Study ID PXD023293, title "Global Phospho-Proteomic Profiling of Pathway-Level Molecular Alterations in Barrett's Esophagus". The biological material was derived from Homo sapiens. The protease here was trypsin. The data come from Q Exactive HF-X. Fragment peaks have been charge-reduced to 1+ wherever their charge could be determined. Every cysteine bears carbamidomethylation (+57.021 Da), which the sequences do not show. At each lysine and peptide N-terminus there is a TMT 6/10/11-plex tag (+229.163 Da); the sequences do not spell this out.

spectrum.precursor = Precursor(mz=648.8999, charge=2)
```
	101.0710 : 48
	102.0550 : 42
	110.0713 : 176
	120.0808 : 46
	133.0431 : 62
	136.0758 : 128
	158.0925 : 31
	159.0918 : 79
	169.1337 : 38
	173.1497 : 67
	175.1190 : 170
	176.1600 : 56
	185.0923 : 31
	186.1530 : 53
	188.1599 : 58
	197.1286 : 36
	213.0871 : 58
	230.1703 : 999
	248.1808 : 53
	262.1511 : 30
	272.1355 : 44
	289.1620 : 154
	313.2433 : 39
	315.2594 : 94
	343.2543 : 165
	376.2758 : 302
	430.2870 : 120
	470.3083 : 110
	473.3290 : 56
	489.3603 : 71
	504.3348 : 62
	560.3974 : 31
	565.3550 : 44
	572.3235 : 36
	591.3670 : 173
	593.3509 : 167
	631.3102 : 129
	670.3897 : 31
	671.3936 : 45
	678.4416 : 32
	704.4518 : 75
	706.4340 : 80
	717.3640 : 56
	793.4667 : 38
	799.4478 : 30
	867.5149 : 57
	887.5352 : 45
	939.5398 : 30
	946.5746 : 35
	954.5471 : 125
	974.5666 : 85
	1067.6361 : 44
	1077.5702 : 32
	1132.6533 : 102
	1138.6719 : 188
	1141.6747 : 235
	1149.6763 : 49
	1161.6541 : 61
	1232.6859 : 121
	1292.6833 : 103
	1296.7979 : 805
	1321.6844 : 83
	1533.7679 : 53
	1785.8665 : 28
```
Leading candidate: LSYISQK
Chance of being right: 99%
Next best: none in contention
Modifications: only the fixed ones
Calculated mass: 1295.7855 Da
Bonds covered: 6 of 6
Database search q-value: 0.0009
Taxon: Homo sapiens
Precursor neutral mass: 1295.785 Da
Stretches of unproven order: none
Identified fragments:
  101.0710 immonium Q
  136.0758 immonium Y
  230.1703 tag ion
  315.2594 a1
  343.2543 b1
  376.2758 y1
  430.2870 b2
  504.3348 y2
  565.3550 a3
  591.3670 y3
  593.3509 b3
  678.4416 a4
  704.4518 y4
  706.4340 b4
  793.4667 b5
  867.5149 y5
  954.5471 y6
  1296.7979 prec